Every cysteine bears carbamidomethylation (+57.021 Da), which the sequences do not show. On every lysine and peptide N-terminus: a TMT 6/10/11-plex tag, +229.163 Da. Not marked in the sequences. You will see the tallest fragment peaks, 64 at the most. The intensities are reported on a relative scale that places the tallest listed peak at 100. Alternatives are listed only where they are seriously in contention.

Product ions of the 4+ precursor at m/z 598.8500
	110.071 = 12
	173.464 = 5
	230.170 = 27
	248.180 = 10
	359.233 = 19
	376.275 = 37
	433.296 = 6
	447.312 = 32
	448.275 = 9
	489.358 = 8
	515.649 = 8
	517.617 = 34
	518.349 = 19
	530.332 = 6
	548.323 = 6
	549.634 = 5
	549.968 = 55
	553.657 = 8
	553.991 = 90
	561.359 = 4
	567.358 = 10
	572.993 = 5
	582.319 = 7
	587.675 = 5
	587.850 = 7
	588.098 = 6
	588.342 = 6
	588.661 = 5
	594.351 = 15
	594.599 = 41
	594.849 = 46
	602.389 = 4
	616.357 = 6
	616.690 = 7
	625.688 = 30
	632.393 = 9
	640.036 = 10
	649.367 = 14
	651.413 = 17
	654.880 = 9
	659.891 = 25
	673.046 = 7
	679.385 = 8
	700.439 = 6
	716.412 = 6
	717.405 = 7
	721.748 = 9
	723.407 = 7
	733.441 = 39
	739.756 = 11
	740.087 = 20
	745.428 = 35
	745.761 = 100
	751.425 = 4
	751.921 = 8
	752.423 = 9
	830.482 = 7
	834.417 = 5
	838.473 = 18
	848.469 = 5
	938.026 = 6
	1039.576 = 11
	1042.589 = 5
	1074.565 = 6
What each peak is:
376.28  y1
447.31  y2
518.35  y3
632.39  y4
733.44  y5
848.47  y6
1074.57  y8
716.41  y9^2
838.47  y11^2
448.28  b2
561.36  b3
359.23  b4^2
515.65  b9^3
830.48  b10^2
553.99  b10^3
587.68  b11^3
938.03  b12^2
625.69  b12^3
649.37  b13^3
673.05  b14^3
700.44  b4-NH3
651.41  b7-NH3^2
594.35  prec-H2O^4
594.60  prec-NH3^4
602.39  int(PFK)
230.17  cleaved tag
594.85  prec-NH3^4 M+1
Possible sequences:
#1 AFIRPFKPEDTNAAK [fairly confident]
PTMs: only the fixed ones
Molecular formula: C102[13C]12H181N24[15N]3O28
Calculated mass: 2391.3883 Da
Precursor mass error: -7.3 ppm
Intensity explained: 52%
Source protein: N-acetyltransferase domain-containing protein (CTHT_0046660, G0S9P8)
Protein positions: 2-16
Taxon: Chaetomium thermophilum

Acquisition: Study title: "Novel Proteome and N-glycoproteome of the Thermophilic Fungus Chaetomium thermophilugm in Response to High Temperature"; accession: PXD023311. Sample origin: Thermochaetoides thermophila. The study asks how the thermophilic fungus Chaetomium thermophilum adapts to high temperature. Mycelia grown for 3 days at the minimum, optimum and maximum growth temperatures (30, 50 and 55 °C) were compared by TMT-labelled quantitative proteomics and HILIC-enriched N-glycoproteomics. Conditions of this sample: strain: CGMCC 3.17990; material: mycelium; medium: CCM medium; time: 3 days growth; temperature: 30, 50 and 55 °C mixed in one TMT set; fraction: 7. Protease used: trypsin. Which instrument and fragmentation? Q Exactive Plus and HCD.